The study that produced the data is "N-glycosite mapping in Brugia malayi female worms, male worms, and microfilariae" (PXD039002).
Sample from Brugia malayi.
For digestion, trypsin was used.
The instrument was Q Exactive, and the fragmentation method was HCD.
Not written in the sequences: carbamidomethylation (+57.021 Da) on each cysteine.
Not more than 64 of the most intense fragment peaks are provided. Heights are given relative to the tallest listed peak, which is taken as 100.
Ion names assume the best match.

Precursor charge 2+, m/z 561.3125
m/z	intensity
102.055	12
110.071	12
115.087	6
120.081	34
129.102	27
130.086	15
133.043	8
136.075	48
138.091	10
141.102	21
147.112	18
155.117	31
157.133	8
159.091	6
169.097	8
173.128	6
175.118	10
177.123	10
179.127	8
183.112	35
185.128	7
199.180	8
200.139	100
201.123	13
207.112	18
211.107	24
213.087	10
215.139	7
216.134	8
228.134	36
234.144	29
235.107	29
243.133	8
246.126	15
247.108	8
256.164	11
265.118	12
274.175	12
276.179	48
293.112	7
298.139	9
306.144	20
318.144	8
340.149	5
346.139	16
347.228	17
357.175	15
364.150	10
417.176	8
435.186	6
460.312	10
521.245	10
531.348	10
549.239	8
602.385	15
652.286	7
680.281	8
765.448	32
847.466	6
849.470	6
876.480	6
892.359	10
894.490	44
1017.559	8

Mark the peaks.
102.055 Imm-E
129.102 y1-H2O
130.086 y1-NH3
136.075 Imm-Y
147.112 y1
157.133 int. AL-CO
173.128 int. LS-CO
183.112 int. LS-H2O
185.128 int. AL
200.139 a2
201.123 int. LS
207.112 int. YA-CO
211.107 b2-NH3
215.139 int. LE-CO
216.134 y2-H2O
228.134 b2
234.144 y2
235.107 int. YA
243.133 int. LE
256.164 int. AAL
265.118 int. EY-CO
293.112 int. EY
306.144 int. YAA
340.149 b3-NH3
346.139 int. EYA-H2O
347.228 y3
357.175 b3
364.150 int. EYA
435.186 int. EYAA
460.312 y4
531.348 y5
602.385 y6
765.448 y7
876.480 y8-H2O
894.490 y8

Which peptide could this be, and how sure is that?
  NLEYAALLSK, probability 0.99

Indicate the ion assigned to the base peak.
The peak at m/z 200.139 comes from a2, that is, the first 2 residues (NL), charge 1+, minus CO.